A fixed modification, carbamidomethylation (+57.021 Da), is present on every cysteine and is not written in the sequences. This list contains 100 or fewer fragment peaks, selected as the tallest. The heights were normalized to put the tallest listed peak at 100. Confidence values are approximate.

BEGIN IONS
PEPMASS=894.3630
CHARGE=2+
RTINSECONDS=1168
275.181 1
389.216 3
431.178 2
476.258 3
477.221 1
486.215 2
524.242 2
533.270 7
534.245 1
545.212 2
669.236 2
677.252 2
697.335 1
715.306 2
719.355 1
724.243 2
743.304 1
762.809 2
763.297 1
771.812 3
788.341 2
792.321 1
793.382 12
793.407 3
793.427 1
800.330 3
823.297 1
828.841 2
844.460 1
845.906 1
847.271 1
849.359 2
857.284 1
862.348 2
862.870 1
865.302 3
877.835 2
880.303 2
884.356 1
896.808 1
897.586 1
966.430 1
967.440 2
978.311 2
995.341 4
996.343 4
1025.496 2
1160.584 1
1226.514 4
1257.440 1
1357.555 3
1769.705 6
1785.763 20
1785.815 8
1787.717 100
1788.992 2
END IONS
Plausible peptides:
  MGGGGAMNM(ox)GDPYGSGGQK (prob. 0.95)
Modifications: oxidation on M9; Formula: C70H110N22O27S3; Calculated monoisotopic mass: 1786.7073 Da; Error: +2.3 ppm; Intensity explained: 63%; Bonds covered: 11 of 18; Protein's organism: Homo sapiens; Stretches of unproven order: G5-A6, N8-M9, P12-Y13, G14-S15, G16-K19
Marked peaks: 389.216 = y(4), 533.270 = y(6) +GS, 793.382 = y(8) +PY, 1226.514 = y(12), 1357.555 = y(13) +M, 743.304 = y(15)²⁺ +GA, 771.812 = y(16)²⁺ +G, 800.330 = y(17)²⁺ +G, 828.841 = y(18)²⁺ +G, 431.178 = b(6), 823.297 = b(9) +MNM(ox), 880.303 = b(10) +G, 995.341 = b(11) +D, 762.809 = y(16)-H2O²⁺, 763.297 = y(16)-NH3²⁺, 978.311 = b(11)-NH3, 1787.717 = precursor, 996.343 = b(11) iso1

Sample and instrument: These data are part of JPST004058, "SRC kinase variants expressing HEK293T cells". The sample analysed here came from Homo sapiens. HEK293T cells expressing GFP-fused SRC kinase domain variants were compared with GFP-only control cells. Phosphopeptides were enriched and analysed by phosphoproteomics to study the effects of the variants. Recorded for this sample: strain: HEK293T; material: cell lysate; extract: TiO2 phosphopeptide enrichment. Proteolytic enzyme: trypsin.